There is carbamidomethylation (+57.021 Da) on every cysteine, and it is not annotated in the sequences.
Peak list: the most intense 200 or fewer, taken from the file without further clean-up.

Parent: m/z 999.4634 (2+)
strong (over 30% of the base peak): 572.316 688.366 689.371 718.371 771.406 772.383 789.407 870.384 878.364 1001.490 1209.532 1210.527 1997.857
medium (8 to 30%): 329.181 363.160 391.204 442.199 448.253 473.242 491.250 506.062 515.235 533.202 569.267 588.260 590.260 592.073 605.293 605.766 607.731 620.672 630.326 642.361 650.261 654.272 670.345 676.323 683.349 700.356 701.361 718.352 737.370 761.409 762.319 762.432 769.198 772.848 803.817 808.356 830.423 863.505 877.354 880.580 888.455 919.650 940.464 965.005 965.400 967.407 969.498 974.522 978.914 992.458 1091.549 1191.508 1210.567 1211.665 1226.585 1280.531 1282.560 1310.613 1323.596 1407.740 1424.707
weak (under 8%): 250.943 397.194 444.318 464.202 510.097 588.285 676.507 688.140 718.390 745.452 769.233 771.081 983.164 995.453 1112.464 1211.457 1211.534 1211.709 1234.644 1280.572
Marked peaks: 650.261 (y6), 878.364 (y8), 965.400 (y9), 1112.464 (y10), 1209.532 (y11), 1280.572 (y12), 491.250 (b4), 605.293 (b5), 718.371 (b6), 789.407 (b7), 1191.508 (y11-H2O), 473.242 (b4-H2O), 588.260 (b5-NH3), 700.356 (b6-H2O), 771.406 (b7-H2O), 772.383 (b7-NH3), 329.181 (TNL internal), 1210.527 (y11 M+1), 1211.534 (y11 M+2)
Match: EIFTNLAPFSEVSDDGEK
Confidence: 90%
PTMs: none | Formula: C88H132N20O33 | Theoretical neutral mass: 1996.9266 Da | Bonds covered: 8 of 17 | Neutral mass: 1996.912 Da | Order not fixed by the main ion series: E1-T4, E11-V12, S13-K18

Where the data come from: Material from Bos taurus was analysed. Conditions of this sample: strain: Holstein (donor dams); material: pooled embryos; setting: developed in vivo; time: 8-12 cell stage. Digest: trypsin. Acquisition was done on timsTOF Pro.